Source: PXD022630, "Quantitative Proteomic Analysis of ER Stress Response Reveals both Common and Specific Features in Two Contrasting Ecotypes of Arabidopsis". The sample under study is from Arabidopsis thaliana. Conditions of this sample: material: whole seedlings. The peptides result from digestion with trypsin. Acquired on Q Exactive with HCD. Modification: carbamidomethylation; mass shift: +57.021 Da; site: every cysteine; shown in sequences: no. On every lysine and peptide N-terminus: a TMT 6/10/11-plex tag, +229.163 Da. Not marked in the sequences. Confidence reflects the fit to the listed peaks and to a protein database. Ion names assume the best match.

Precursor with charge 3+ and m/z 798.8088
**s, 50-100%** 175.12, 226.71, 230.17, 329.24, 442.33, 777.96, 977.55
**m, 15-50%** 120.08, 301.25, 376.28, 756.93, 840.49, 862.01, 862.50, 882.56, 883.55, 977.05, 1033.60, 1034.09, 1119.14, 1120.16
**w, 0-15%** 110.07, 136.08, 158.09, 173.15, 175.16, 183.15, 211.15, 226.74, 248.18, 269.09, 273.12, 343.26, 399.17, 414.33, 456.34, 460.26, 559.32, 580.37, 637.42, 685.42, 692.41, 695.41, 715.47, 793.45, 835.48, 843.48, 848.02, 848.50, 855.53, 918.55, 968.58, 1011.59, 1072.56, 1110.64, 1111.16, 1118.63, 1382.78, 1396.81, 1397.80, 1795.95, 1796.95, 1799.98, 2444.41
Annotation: y1 +R (175.12), y4 +VAD (460.26), y5 +V (559.32), y8 +PLL (882.56), y9 +E (1011.59), y12^2 +GKE (777.96), y13^2 +D (835.48), y15^2 +PW (977.05), y16^2 +L (1033.60), b1 +V (329.24), b2 +L (442.33), b5 +PWD (840.49), b8^2 +GKE (692.41), b9^2 +E (756.93), b11^2 +PL (862.01), b12^2 +L (918.55), b16^2 (1110.64), y1-NH3 (158.09), y2-NH3 (273.12), a1 (301.25), a2 (414.33), LP-CO internal (183.15), LP internal (211.15), PWD internal (399.17), cleaved tag (230.17), b11^2 M+1 (862.50), y8 M+1 (883.55), y15^2 M+1 (977.55), y16^2 M+1 (1034.09)
Interpretation: VLPWDGKEEPLLVVADR
Certainty: confident
PTMs: only the fixed ones; Monoisotopic mass: 2393.3724 Da; Matched intensity: 67%; Bonds covered: 10 of 16; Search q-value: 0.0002; Observed mass: 2393.405 Da